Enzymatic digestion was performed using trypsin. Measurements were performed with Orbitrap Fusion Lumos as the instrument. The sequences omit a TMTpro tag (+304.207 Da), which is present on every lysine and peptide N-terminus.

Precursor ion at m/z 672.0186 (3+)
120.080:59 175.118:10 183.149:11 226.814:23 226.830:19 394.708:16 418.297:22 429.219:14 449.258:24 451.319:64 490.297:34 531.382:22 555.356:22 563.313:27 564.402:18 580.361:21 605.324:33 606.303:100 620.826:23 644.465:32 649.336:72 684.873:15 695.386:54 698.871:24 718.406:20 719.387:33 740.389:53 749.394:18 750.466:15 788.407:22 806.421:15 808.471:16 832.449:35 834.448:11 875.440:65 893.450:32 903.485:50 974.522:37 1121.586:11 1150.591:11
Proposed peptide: ADDLSSFAANLDTTLR
Match confidence: very high, 99%
Runners-up: none found
Monoisotopic mass: 2013.0339 Da; Backbone bonds with an ion: 11 of 15; Termini: one end was not made by the enzyme; Order not fixed by the main ion series: A1-D3, T13-L15
Peak assignments: 175.118: y1 | 490.297: y4 | 605.324: y5 | 718.406: y6 | 832.449: y7 | 903.485: y8 | 974.522: y9 | 1121.586: y10 | 606.303: b3 | 719.387: b4 | 806.421: b5 | 893.450: b6 | 788.407: b5-18 | 875.440: b6-18 | 120.080: imm(F)